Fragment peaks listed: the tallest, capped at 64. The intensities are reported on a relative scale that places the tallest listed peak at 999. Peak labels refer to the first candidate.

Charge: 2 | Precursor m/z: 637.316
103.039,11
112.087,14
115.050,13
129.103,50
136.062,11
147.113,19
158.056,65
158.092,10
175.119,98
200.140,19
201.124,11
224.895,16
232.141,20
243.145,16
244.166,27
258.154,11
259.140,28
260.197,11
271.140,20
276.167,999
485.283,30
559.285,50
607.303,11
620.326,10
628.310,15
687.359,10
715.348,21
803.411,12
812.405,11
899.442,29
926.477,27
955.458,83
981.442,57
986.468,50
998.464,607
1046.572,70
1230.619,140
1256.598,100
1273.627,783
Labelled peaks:
y1 +R: 175.119
y2 +T: 276.167
y5 +PAD: 559.285
b1 +(carb)-N: 158.056
b2 +I: 271.140
b6: 715.348
b7 +P: 812.405
b9 +AD: 998.464
y1-NH3: 158.092
y2-H2O: 258.154
y2-NH3: 259.140
y9-NH3: 986.468
b9-NH3: 981.442
a2: 243.145
a6: 687.359
parent-H2O 2+: 628.310
parent: 1273.627
int(IS): 201.124
imm. R-NH3: 112.087
Match: (carb)-NISSNRPADTR
Confidence in the match: very likely
Elemental formula: C49H84N20O20 | Monoisotopic mass: 1272.6171 Da | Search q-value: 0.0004 | Protein match: Cap-associated protein CAF20 (CAF20, P12962) | Protein positions: 125-135 | Protein's organism: Saccharomyces cerevisiae | Neutral mass: 1272.617 Da

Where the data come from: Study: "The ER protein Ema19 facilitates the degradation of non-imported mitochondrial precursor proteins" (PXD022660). Organisms in this study: Chlamydomonas reinhardtii and Saccharomyces cerevisiae. Experimental condition: material: cell lysate; medium: full medium with 2% glucose; extract: GFP-Trap co-immunoprecipitation, on-bead tryptic digest. The digesting enzyme was trypsin. Mass spectrometer: Q Exactive HF. The software merged each recognised isotope cluster into one peak at charge 1.